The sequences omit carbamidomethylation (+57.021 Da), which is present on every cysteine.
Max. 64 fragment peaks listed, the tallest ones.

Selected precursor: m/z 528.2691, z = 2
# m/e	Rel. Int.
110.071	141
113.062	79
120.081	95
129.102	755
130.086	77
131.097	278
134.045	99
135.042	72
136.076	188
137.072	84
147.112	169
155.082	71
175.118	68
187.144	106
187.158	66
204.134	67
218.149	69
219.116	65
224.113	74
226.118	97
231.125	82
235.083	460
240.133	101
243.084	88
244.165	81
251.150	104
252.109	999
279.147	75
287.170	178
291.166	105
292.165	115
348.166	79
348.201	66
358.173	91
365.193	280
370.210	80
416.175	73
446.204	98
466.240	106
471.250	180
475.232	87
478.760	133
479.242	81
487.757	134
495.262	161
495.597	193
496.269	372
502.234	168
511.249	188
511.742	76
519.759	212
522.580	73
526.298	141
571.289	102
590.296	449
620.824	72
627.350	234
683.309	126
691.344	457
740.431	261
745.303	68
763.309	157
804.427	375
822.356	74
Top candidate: NHLTPQM(ox)AK
Estimated confidence: near certain
Also possible: nothing close
PTMs: oxidation on M7
Molecular formula: C44H74N14O14S
Calculated mass: 1054.5230 Da
Share of listed intensity explained: 59%
Source protein: Cytosolic sulfotransferase 11 (SOT11, Q8RV79)
Species: Arabidopsis thaliana
Precursor neutral mass: 1054.524 Da
Matched peaks:
imm. H: 110.071
y1-H2O: 129.102
y1-NH3: 130.086
y1: 147.112
y2: 218.149
a2: 224.113
internal PQ: 226.118
b2-NH3: 235.083
internal HL: 251.150
b2: 252.109
b3-NH3: 348.166
b3: 365.193
b4: 466.240
y8(2+): 471.250
y4-H2O: 475.232
parent-CH4SO(2+): 496.269
parent-NH3(2+): 519.759
y5-CH4SO: 526.298
y5: 590.296
y6-CH4SO: 627.350
b6: 691.344
y7-CH4SO: 740.431
y7: 804.427

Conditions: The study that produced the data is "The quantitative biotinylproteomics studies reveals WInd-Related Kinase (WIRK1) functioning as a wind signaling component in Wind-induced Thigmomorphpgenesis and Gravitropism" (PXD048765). Organism: Arabidopsis thaliana. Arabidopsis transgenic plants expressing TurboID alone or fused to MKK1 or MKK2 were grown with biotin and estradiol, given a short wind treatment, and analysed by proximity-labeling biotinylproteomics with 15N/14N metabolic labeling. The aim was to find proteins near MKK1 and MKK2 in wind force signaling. The sample: material: aerial parts; treatment: wind 4 m/s for 5 min; genotype: MKK1-TurboID transgenic. Mass spectrometer: Orbitrap Fusion Lumos.